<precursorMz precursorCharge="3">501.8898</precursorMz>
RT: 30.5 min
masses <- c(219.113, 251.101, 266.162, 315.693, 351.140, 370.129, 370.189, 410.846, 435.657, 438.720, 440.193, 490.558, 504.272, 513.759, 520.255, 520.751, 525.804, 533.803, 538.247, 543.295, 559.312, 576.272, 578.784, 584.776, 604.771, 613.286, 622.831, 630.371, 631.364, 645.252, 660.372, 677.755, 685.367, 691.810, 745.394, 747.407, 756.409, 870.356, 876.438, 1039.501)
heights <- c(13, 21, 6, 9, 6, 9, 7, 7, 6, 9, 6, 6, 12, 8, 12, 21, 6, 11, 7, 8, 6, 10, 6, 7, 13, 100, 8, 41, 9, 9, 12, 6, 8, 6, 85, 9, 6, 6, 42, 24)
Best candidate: DYGEYMDKNNVR
Confidence: 99%
Other contenders: n/a
Modified residues: none | Monoisotopic mass: 1502.6460 Da | Precursor mass error: +1.0 ppm | Share of listed intensity explained: 59% | Bond coverage: 6 of 11 | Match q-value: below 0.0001 | Protein: Single-stranded DNA-binding protein, mitochondrial (SSBP1, Q04837) | Taxon: Homo sapiens | Specificity: one end was not made by the enzyme | Stretches of unproven order: D1-Y2, K8-R12
Ions assigned: 251.101 (a2) | 438.720 (y7++) | 520.255 (y8++) | 584.776 (y9++) | 604.771 (y10-NH3++) | 613.286 (y10++) | 630.371 (y5) | 745.394 (y6) | 876.438 (y7) | 1039.501 (y8)

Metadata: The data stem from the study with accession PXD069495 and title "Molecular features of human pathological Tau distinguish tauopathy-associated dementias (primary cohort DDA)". The sample material stems from Homo sapiens. Recorded for this sample: material: cerebral cortex; clinical group: Alzheimer disease; extract: sarkosyl-insoluble fraction. The peptides come from proteins digested with trypsin. Acquired on timsTOF Pro.